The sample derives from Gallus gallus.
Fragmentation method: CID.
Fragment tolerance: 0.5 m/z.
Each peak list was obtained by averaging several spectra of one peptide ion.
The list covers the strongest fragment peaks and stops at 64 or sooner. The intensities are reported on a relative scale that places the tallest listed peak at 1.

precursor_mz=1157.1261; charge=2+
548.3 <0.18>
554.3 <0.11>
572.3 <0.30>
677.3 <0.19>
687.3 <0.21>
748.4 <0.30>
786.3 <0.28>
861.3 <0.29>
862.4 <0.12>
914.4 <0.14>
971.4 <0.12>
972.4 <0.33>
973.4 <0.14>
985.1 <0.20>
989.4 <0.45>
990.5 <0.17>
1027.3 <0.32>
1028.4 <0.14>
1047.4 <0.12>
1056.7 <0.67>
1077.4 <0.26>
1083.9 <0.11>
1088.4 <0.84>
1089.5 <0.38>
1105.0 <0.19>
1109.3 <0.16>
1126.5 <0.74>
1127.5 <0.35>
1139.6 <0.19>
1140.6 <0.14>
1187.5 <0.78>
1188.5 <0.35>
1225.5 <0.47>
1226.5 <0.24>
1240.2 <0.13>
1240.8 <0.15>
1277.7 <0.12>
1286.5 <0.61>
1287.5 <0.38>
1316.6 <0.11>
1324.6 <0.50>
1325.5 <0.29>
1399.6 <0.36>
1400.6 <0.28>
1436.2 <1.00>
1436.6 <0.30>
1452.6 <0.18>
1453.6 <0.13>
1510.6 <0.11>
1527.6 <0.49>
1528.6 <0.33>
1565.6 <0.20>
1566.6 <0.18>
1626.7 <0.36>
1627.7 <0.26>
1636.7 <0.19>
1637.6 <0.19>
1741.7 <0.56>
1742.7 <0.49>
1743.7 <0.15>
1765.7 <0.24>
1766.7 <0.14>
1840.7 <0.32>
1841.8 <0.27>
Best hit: SDAAKVDVQLVVVQLAETNWK
Reliability: very strong, 99%
Modified residues: none | Formula: C103H169N27O33 | Calculated monoisotopic mass: 2312.2376 Da | Intensity explained: 79% | Protein: Vitellogenin-1 (VTG1, P87498) | Protein's organism: Gallus gallus
Ions assigned: 548.3 = y4, 677.3 = y5, 748.4 = y6, 861.3 = y7, 989.4 = y8, 1088.4 = y9, 1187.5 = y10, 1286.5 = y11, 1399.6 = y12, 1527.6 = y13, 1626.7 = y14, 1741.7 = y15, 1840.7 = y16, 985.1 = y17++, 572.3 = b6, 687.3 = b7, 786.3 = b8, 914.4 = b9, 1027.3 = b10, 1126.5 = b11, 1225.5 = b12, 1324.6 = b13, 1452.6 = b14, 1565.6 = b15, 1636.7 = b16, 1765.7 = b17, 1083.9 = b20++, 971.4 = y8-H2O, 1510.6 = y13-NH3, 554.3 = b6-H2O, 1109.3 = b11-NH3, 862.4 = y7 13C, 990.5 = y8 13C, 1028.4 = b10 13C, 1089.5 = y9 13C, 1127.5 = b11 13C, 1188.5 = y10 13C, 1226.5 = b12 13C, 1287.5 = y11 13C, 1325.5 = b13 13C, 1400.6 = y12 13C, 1453.6 = b14 13C, 1528.6 = y13 13C, 1566.6 = b15 13C, 1627.7 = y14 13C, 1637.6 = b16 13C, 1742.7 = y15 13C, 1766.7 = b17 13C, 1841.8 = y16 13C